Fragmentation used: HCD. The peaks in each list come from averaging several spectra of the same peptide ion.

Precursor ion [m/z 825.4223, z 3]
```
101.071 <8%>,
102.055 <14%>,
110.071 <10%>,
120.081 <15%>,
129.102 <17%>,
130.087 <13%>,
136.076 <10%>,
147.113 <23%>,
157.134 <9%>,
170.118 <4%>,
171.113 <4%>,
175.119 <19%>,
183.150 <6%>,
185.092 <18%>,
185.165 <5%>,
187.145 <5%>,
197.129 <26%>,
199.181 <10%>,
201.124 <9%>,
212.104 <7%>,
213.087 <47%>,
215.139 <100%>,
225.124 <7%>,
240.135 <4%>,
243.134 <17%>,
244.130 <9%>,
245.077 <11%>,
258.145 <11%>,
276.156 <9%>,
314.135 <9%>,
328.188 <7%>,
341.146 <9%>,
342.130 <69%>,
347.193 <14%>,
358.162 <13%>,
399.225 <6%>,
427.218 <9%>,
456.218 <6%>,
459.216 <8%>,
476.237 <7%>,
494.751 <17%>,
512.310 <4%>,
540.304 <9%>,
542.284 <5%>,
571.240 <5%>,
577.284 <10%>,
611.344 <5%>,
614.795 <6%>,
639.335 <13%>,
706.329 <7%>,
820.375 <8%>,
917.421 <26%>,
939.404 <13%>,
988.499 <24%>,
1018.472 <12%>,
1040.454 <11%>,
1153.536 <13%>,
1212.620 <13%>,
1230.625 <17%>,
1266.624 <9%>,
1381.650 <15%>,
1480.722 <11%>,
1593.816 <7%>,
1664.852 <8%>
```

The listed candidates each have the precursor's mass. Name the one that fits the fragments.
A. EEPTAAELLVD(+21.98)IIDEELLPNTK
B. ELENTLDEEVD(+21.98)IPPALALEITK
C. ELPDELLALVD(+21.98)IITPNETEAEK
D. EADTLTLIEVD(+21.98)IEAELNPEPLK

C, that is, ELPDELLALVD(+21.98)IITPNETEAEK.

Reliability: 99%
Peaks accounted for: y1 at 147.113, y2 at 276.156, y3 at 347.193, y4 at 476.237, y5 at 577.284, y6 at 706.329, y7 at 820.375, y8 at 917.421, y8^2+ at 459.216, y9 at 1018.472, y12 at 1381.650, y13 at 1480.722, y14 at 1593.816, y15 at 1664.852, b2 at 243.134, b11 at 1230.625, y1-H2O at 129.102, y1-NH3 at 130.087, y2-H2O at 258.145, b2-H2O at 225.124, b11-H2O at 1212.620, a1 at 102.055, a2 at 215.139, int(PD-CO) at 185.092, int(PN) at 212.104, int(PD) at 213.087, int(DE) at 245.077, int(PNE) at 341.146, int(PDE) at 342.130, int(DEL) at 358.162, int(PNETE) at 571.240, int(PDELLA) at 639.335